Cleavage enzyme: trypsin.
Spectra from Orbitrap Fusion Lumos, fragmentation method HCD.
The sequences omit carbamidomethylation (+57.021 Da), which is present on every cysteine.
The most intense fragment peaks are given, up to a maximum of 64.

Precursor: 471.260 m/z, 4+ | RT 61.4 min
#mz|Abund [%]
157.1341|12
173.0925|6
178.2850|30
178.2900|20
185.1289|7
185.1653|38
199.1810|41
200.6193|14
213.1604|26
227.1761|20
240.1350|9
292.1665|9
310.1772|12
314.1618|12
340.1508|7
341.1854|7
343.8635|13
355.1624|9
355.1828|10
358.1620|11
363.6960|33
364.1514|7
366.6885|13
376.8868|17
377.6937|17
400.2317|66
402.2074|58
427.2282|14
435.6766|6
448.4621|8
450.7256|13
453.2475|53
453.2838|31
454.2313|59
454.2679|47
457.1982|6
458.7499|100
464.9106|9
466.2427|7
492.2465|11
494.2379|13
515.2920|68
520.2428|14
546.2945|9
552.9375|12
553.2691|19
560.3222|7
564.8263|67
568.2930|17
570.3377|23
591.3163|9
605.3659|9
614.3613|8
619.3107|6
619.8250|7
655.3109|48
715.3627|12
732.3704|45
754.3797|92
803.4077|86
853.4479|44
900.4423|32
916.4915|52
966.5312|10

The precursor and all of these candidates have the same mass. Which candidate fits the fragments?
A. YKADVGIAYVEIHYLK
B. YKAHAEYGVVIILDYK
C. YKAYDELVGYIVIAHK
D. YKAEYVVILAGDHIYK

Final answer: D, YKAEYVVILAGDHIYK.

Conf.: 99%
Peak annotations: y2 310.1772, y4 560.3222, y6 732.3704, y6^2+ 366.6885, y7 803.4077, y7^2+ 402.2074, y8 916.4915, y8^2+ 458.7499, y9^2+ 515.2920, y9^3+ 343.8635, y10^2+ 564.8263, y10^3+ 376.8868, y11^2+ 614.3613, b2 292.1665, b4 492.2465, b5 655.3109, b6 754.3797, b6^2+ 377.6937, b7 853.4479, b7^2+ 427.2282, b8 966.5312, internal-LA-CO 157.1341, internal-LA 185.1289, internal-VI-CO 185.1653, internal-IL-CO 199.1810, internal-VI 213.1604, internal-IL 227.1761, internal-AEY 364.1514